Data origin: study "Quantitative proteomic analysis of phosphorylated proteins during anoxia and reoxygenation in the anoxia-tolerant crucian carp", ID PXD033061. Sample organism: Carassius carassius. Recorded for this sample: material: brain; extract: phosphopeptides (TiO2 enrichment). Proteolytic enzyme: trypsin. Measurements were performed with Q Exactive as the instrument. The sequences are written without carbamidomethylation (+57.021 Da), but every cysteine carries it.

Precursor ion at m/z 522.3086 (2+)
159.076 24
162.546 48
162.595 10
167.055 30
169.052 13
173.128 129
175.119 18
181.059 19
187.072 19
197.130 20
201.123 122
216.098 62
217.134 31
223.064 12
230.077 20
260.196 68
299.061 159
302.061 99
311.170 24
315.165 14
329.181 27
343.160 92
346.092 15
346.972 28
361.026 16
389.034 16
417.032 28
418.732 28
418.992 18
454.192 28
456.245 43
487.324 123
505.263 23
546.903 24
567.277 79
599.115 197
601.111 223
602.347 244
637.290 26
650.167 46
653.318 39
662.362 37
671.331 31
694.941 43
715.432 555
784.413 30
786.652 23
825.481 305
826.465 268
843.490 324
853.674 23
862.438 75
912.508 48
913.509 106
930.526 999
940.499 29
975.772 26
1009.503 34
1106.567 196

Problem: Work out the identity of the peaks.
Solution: 260.196 (y2 +LK); 487.324 (y4 +NL); 602.347 (y5 +D); 715.432 (y6 +L); 843.490 (y7 +Q); 930.526 (y8 +S); 201.123 (b2 +IS); 329.181 (b3 +Q); 671.331 (b6 +LDN); 784.413 (b7 +L); 825.481 (y7-H2O); 826.465 (y7-NH3); 912.508 (y8-H2O); 913.509 (y8-NH3); 311.170 (b3-H2O); 653.318 (b6-H2O); 173.128 (a2); 216.098 (internal-SQ); 230.077 (internal-DN); 343.160 (internal-LDN); 456.245 (internal-LDNL)

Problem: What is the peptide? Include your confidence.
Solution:
1) ISQLDNLLK: high, 99%

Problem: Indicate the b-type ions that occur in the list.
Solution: b2, b3, b6 and b7.